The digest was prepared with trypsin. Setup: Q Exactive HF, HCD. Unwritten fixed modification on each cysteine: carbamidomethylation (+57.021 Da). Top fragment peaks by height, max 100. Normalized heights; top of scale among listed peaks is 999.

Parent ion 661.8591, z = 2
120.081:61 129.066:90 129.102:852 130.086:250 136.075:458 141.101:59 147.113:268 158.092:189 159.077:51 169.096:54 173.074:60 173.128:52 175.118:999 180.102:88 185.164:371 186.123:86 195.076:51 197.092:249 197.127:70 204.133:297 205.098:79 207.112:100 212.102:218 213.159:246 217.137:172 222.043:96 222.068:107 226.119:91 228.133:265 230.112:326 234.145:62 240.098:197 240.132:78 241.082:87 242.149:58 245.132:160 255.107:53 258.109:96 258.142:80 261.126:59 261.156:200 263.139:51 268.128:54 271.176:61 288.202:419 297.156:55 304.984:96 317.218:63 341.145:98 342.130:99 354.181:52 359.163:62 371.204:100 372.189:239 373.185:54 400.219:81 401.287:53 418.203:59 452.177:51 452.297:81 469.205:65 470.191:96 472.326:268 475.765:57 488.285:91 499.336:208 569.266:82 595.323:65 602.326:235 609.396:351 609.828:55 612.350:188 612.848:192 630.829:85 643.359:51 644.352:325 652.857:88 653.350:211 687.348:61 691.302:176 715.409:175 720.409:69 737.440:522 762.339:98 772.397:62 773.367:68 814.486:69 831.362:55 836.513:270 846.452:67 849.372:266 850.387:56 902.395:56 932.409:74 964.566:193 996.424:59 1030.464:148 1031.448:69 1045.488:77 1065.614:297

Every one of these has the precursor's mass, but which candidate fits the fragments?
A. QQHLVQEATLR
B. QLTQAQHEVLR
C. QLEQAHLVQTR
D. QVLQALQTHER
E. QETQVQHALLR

Option E. The b and y ion matches total 2 for A, 3 for B, 3 for C, 2 for D and 9 for E.

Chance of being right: 99%
Annotation: 158.09 y1-NH3, 175.12 y1, 230.11 a2, 240.10 b2-H2O, 241.08 b2-NH3, 258.11 b2, 271.18 y2-NH3, 288.20 y2, 341.15 b3-H2O, 342.13 b3-NH3, 401.29 y3, 469.21 b4-H2O, 470.19 b4-NH3, 472.33 y4, 652.86 precursor-H2O²⁺, 653.35 precursor-NH3²⁺, 720.41 y6-NH3, 737.44 y6, 836.51 y7, 964.57 y8, 1065.61 y9